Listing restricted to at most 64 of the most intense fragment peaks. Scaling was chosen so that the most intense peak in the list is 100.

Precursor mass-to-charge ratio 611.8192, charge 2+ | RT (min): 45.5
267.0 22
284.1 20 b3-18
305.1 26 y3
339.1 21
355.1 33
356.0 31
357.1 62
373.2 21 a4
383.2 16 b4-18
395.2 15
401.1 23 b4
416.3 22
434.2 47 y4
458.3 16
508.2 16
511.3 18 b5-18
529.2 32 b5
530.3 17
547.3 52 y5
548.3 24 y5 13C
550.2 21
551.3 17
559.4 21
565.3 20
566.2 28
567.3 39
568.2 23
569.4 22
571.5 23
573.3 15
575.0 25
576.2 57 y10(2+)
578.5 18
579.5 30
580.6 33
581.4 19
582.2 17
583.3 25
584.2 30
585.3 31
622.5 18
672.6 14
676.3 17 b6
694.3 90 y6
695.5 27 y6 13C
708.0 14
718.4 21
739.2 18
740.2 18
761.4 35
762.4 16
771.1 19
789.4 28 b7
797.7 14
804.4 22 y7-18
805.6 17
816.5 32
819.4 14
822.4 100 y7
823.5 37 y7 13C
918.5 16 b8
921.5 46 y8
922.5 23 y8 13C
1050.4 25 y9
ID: ATEVQFLESAK - 99%
Molecular formula: C54H87N13O19 | Bonds covered: 8 of 10 | Protein's organism: Trypanosoma cruzi | Residues the ladder does not order: S9-K11

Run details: Sample organism: Trypanosoma cruzi Dm28c. Conditions of this sample: strain: Dm28c; genotype: wild type. Proteins were subjected to digestion with trypsin. Acquisition instrument: LTQ Orbitrap XL ETD. Expect fragment mass errors of up to 0.5 m/z.